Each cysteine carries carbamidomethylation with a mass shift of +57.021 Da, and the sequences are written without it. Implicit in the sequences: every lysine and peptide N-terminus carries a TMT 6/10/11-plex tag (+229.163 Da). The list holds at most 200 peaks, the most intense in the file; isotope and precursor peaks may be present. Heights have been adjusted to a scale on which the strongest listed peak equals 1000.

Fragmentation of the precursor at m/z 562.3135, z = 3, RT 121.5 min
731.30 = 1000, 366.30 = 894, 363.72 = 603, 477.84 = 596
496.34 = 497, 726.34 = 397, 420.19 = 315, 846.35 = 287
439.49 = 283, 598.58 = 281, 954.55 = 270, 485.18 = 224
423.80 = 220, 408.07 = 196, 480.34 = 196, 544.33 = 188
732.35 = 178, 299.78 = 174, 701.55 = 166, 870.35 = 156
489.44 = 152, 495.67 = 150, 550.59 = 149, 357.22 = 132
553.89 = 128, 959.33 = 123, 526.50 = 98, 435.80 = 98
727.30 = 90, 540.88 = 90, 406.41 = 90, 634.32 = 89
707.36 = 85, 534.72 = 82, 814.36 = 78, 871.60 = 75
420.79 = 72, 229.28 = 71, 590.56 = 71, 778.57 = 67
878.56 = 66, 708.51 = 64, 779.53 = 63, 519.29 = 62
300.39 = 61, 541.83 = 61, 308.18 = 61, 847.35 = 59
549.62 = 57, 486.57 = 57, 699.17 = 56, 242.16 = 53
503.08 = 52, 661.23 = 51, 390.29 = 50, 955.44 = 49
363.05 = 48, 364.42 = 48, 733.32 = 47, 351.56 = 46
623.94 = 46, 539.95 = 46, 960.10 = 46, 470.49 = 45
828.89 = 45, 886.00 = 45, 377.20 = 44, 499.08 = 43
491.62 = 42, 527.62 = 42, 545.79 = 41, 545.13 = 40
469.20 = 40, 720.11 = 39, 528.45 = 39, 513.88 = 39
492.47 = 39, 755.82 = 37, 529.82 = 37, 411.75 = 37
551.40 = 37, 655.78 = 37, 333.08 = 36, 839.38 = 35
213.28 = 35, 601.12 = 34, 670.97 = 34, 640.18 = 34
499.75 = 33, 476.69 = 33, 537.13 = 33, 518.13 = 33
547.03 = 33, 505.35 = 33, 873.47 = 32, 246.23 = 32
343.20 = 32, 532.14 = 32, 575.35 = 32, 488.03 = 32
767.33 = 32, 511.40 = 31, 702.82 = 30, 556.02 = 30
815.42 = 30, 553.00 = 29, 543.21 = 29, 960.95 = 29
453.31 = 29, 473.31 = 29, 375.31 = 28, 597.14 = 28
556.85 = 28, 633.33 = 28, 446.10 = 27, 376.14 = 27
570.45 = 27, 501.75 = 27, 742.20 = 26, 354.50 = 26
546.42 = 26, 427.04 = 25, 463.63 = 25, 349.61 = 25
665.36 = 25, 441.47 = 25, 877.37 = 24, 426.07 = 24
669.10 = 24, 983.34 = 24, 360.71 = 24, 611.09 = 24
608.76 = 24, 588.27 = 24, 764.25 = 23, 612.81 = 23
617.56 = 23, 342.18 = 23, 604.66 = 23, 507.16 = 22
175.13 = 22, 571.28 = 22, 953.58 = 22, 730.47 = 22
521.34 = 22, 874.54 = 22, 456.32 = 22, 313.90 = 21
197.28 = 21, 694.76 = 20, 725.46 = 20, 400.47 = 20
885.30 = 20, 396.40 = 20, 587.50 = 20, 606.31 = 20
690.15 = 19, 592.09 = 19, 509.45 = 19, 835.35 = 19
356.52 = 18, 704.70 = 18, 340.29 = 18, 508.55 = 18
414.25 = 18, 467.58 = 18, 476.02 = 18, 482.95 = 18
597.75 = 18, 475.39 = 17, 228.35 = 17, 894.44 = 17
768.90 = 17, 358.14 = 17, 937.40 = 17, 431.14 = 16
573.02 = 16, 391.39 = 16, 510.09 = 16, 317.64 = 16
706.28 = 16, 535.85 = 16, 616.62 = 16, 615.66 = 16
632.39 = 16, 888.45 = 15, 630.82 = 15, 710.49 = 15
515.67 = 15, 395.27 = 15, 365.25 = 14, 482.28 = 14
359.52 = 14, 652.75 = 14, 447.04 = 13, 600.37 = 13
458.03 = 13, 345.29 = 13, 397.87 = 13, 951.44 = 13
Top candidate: LAALQLDPDICAR [confident, 99%]
Modified residues: only the fixed ones | Molecular formula: C70[13C]4H126N19[15N]O22S | Monoisotopic mass: 1683.9181 Da | Precursor mass error: +0.3 ppm | Matched intensity: 46% | Backbone bonds with an ion: 9 of 12 | Protein match: Armadillo-type protein (PAPYR_1914, A0ABQ8URK1) | Precursor neutral mass: 1683.919 Da | Residues the ladder does not order: I10-A12
Peak annotations:
y1	175.13
b4++	299.78
b1	343.20
y6-H2O++	357.22
b5++	363.72
y6++	366.30
b6++	420.19
y7++	423.80
b7++	477.84
y8++	480.34
b3	485.18
y4	519.29
b8++	526.50
y9++	544.33
y5	634.32
b5	726.34
b5 M+1	727.30
y6	731.30
y6 M+1	732.35
y7	846.35
y7 M+1	847.35
b7	954.55
b7 M+1	955.44
y8	959.33

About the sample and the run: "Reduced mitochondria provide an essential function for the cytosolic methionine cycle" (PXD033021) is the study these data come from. The sample was sourced from Paratrimastix pyriformis. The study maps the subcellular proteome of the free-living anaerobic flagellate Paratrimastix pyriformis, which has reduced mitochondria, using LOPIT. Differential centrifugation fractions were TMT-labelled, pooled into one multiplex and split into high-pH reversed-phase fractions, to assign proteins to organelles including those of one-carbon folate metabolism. Conditions of this sample: material: cells; tmt channels: differential centrifugation subcellular fractions (LOPIT). The enzyme used for digestion was trypsin. Spectra were acquired by CID fragmentation; the instrument was Orbitrap Fusion. Expect fragment mass errors of up to 0.5 m/z.